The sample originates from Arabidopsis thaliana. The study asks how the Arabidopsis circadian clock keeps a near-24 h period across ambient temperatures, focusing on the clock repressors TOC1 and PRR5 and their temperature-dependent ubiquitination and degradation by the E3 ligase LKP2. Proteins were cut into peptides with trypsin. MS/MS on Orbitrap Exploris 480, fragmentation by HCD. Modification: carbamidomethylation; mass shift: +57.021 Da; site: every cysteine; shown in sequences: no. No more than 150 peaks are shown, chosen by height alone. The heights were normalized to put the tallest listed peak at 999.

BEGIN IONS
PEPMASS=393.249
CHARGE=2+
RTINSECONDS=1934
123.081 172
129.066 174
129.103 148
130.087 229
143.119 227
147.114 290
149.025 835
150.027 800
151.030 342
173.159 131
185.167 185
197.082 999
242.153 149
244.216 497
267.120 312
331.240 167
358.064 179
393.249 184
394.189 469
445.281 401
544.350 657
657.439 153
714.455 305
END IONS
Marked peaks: 147.114 y1, 331.240 y3, 445.281 y4, 544.350 y5, 657.439 y6, 714.455 y7, 129.066 b2, 242.153 b3, 129.103 y1-H2O, 130.087 y1-NH3, 393.249 parent(2+)
Best candidate: AGLVNALK [99%]
Chemical formula: C35H64N10O10
Calculated mass: 784.4807 Da
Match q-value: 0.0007
Measured neutral mass: 784.483 Da